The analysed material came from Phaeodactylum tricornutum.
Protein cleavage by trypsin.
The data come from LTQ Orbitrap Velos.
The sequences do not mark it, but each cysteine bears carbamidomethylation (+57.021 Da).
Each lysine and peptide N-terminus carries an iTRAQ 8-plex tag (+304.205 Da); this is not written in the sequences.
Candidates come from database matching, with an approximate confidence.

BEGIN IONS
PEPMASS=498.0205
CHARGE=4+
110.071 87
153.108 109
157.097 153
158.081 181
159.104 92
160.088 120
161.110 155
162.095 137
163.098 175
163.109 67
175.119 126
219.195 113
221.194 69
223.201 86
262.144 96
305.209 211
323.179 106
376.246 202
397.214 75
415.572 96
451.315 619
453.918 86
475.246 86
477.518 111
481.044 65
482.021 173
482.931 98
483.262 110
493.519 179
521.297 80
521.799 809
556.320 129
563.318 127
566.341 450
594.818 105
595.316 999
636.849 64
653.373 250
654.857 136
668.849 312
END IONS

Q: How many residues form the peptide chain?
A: 12 amino acid residues.

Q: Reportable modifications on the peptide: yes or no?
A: Yes, list oxidation on M8.

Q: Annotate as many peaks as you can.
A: y1+ +K at 451.315, y2+ +D at 566.341, y3+ +S at 653.373, b1+ +A at 376.246, b7++ at 521.799, b8++ +M[Oxidation] at 595.316, b9++ +F at 668.849, p-CH4SO++++ at 482.021, p-H2O++++ at 493.519, whole tag at 305.209

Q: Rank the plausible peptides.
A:
  ALGRPQDM[Oxidation]FSDK 99%